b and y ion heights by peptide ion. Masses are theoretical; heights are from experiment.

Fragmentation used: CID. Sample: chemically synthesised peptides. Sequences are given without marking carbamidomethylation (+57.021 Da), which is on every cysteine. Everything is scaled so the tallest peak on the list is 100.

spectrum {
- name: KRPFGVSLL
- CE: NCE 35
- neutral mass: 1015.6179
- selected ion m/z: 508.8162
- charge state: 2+
peak_mz  Abundance  annotation
443.269  100  b8(2+)
685.414  31  b6
732.429  17  y7
285.203  11  b2
245.186  9  y2
772.446  9  b7
386.727  8  b7(2+)
343.211  5  b6(2+)
885.531  5  b8
888.530  5  y8
529.325  4  b4
332.218  3  y3
488.308  2  y5
586.346  2  b5
444.769  1  y8(2+)
431.286  1  y4
635.376  1  y6
382.256  1  b3
}

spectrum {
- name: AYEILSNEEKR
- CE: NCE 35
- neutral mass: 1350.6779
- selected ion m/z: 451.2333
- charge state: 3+
peak_mz  Abundance  annotation
559.296  100  y9(2+)
494.775  15  y8(2+)
235.108  11  b2
438.233  8  y7(2+)
381.691  6  y6(2+)
640.828  5  y10(2+)
364.150  4  b3
477.234  2  b4
590.318  1  b5
338.175  1  y5(2+)
303.214  1  y2
677.350  1  b6
432.257  1  y3
175.119  1  y1
762.374  1  y6
152.111  1  y2(2+)
1049.479  1  b9
675.342  1  y5
589.290  1  b10(2+)
875.458  1  y7
281.153  1  y4(2+)
920.436  1  b8
988.542  1  y8
791.393  1  b7
}

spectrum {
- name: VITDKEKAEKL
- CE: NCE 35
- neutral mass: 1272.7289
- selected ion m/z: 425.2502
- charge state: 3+
peak_mz  Abundance  annotation
531.295  100  y9(2+)
587.838  20  y10(2+)
588.372  20  y5
213.160  9  b2
571.824  6  b10(2+)
480.772  2  y8(2+)
407.737  2  b7(2+)
460.277  1  y4
260.197  1  y2
359.211  1  y6(2+)
717.414  1  y6
294.689  1  y5(2+)
314.207  1  b3
507.777  1  b9(2+)
230.642  1  y4(2+)
132.102  1  y1
389.239  1  y3
686.372  1  b6
814.467  1  b7
845.509  1  y7
443.256  1  b8(2+)
1014.547  1  b9
557.329  1  b5
429.234  1  b4
343.690  1  b6(2+)
279.168  1  b5(2+)
195.123  1  y3(2+)
960.536  1  y8
}

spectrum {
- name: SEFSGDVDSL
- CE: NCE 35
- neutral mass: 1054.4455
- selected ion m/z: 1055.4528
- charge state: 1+
peak_mz  Abundance  annotation
837.326  100  b8
924.358  91  b9
722.299  91  b7
839.378  75  y8
605.278  55  y6
623.231  38  b6
692.310  38  y7
433.229  7  y4
364.150  5  b3
451.182  4  b4
548.256  4  y5
508.204  3  b5
334.161  1  y3
968.421  1  y9
}

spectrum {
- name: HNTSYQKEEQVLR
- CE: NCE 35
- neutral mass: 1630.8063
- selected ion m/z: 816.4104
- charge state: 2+
peak_mz  Abundance  annotation
747.881  100  y12(2+)
1380.712  48  y11
773.415  31  y6
1279.664  27  y10
901.510  25  y7
644.373  24  y5
1029.569  20  y8
1192.632  19  y9
731.311  15  b6
515.288  15  y8(2+)
515.330  15  y4
252.109  12  b2
1117.491  10  b9
1457.702  10  b12
859.406  9  b7
690.859  9  y11(2+)
1494.755  6  y12
640.336  6  y10(2+)
603.252  5  b5
353.157  4  b3
387.211  4  y6(2+)
387.271  4  y3
1344.618  4  b11
1245.549  4  b10
729.355  4  b12(2+)
988.448  3  b8
596.820  3  y9(2+)
440.189  3  b4
288.203  2  y2
559.249  2  b9(2+)
430.206  2  b7(2+)
366.159  1  b6(2+)
451.259  1  y7(2+)
}

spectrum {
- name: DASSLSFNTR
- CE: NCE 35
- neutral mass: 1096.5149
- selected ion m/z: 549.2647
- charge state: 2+
peak_mz  Abundance  annotation
624.310  100  y5
456.233  70  y8(2+)
737.394  29  y6
537.278  25  y4
474.219  24  b5
824.426  23  y7
911.458  15  y8
390.210  14  y3
561.251  11  b6
274.103  7  b3
187.071  7  b2
276.167  5  y2
361.135  4  b4
708.320  3  b7
822.363  2  b8
412.717  2  y7(2+)
923.411  1  b9
175.119  1  y1
491.751  1  y9(2+)
312.659  1  y5(2+)
}

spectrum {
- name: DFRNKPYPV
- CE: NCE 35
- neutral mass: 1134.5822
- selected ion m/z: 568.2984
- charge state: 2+
peak_mz  Abundance  annotation
510.785  100  y8(2+)
921.458  32  b7
215.139  26  y2
661.342  12  b5
461.233  10  b7(2+)
509.759  5  b8(2+)
475.255  3  y4
758.394  2  b6
378.202  2  y3
419.204  2  b3
379.701  1  b6(2+)
437.251  1  y7(2+)
533.247  1  b4
717.393  1  y6
603.350  1  y5
873.494  1  y7
263.103  1  b2
359.200  1  y6(2+)
1020.562  1  y8
331.174  1  b5(2+)
302.179  1  y5(2+)
}

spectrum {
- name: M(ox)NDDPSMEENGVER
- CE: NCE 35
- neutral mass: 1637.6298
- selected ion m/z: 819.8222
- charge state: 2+
peak_mz  Abundance  annotation
1147.505  100  y10
492.139  36  b4
832.380  31  y7
703.337  21  y6
1262.532  19  y11
574.256  16  y10(2+)
574.294  16  y5
807.265  14  b7
936.307  12  b8
963.420  12  y8
460.251  9  y4
377.113  9  b3
1065.350  8  b9
1377.559  7  y12
1050.452  7  y9
676.224  6  b6
304.162  5  y2
1335.483  5  b12
262.086  4  b2
689.283  3  y12(2+)
1179.393  3  b10
631.770  3  y11(2+)
1464.525  3  b13
1236.414  3  b11
746.304  2  y13(2+)
403.230  2  y3
589.192  2  b5
482.214  1  y8(2+)
1491.602  1  y13
}

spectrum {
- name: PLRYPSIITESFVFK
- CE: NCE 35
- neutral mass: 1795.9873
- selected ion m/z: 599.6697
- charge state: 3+
peak_mz  Abundance  annotation
857.440  100  y7
827.477  75  b7
470.784  50  b8(2+)
756.393  42  y6
521.308  29  b9(2+)
414.242  28  b7(2+)
627.350  27  y5
627.361  27  b5
970.524  26  y8
429.224  17  y7(2+)
940.561  17  b8
714.393  15  b6
485.766  14  y8(2+)
357.700  11  b6(2+)
585.824  11  y10(2+)
585.830  11  b10(2+)
752.414  9  b13(2+)
540.318  9  y4
629.346  8  b11(2+)
294.181  7  y2
793.932  5  y13(2+)
530.309  5  b4
825.948  4  b14(2+)
393.250  4  y3
542.308  3  y9(2+)
702.880  3  b12(2+)
850.475  2  y14(2+)
367.245  2  b3
314.179  2  y5(2+)
314.184  2  b5(2+)
1083.609  2  y9
634.350  1  y11(2+)
1041.609  1  b9
211.144  1  b2
197.128  1  y3(2+)
1170.641  1  y10
1170.652  1  b10
265.658  1  b4(2+)
1404.752  1  b12
1503.821  1  b13
}

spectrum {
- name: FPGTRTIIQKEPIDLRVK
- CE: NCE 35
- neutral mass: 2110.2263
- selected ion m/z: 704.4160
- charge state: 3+
peak_mz  Abundance  annotation
636.359  100  b11(2+)
840.530  97  y7
798.941  59  b14(2+)
515.366  39  y4
886.515  25  b8
982.586  23  y17(2+)
983.068  23  b17(2+)
969.573  22  y8
571.838  22  b10(2+)
1014.573  22  b9
660.346  21  b6
630.393  18  y5
420.769  15  y7(2+)
933.533  14  b16(2+)
613.367  11  y10(2+)
773.430  11  b7
1142.668  10  b10
387.219  9  b7(2+)
549.338  9  y9(2+)
776.975  8  y13(2+)
905.549  7  y15(2+)
507.790  7  b9(2+)
1271.711  6  b11
743.477  6  y6
485.290  6  y8(2+)
855.483  5  b15(2+)
1097.668  5  y9
245.128  4  b2
741.427  4  b13(2+)
280.153  3  b5(2+)
559.299  3  b5
403.198  3  b4
258.187  3  y4(2+)
402.282  3  y3
302.150  2  b3
372.242  2  y6(2+)
246.181  1  y2
1225.726  1  y10
1596.874  1  b14
1481.848  1  b13
1338.810  1  y11
}